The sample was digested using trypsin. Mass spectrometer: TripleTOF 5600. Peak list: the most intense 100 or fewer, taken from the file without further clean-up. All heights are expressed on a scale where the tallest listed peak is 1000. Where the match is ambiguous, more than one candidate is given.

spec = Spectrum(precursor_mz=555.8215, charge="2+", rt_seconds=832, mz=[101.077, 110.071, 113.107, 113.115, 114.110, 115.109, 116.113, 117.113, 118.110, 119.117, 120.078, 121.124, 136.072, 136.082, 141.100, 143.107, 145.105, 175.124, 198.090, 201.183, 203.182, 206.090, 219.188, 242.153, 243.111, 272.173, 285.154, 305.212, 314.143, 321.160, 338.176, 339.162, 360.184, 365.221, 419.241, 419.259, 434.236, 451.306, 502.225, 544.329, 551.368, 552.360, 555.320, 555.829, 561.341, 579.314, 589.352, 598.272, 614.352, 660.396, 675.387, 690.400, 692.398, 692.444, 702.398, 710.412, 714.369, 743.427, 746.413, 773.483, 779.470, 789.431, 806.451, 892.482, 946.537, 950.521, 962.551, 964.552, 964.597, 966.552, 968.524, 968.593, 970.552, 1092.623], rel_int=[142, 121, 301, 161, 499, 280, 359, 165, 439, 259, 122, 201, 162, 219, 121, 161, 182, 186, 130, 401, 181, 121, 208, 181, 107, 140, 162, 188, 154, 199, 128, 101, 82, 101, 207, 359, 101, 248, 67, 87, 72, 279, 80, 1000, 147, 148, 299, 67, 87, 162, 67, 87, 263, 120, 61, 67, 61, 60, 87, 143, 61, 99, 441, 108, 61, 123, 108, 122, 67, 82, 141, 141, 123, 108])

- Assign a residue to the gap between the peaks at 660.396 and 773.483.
  The residue matching the gap of 113.087 is leucine or isoleucine (L/I), residue mass 113.084.

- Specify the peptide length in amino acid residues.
  Number of residues: 7.

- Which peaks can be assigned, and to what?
  338.176: y(2); 579.314: y(5); 692.398: y(6); 419.241: b(1); 589.352: b(3); 660.396: b(4); 773.483: b(5); 434.236: y(3)-NH3; 675.387: y(6)-NH3; 136.072: immonium Y; 113.107: reporter; 113.115: reporter; 114.110: reporter; 115.109: reporter; 116.113: reporter; 117.113: reporter; 118.110: reporter; 119.117: reporter

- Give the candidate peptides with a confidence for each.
  (+304.21)-NLGALYR, 98%

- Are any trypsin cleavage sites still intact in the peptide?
  The peptide contains none.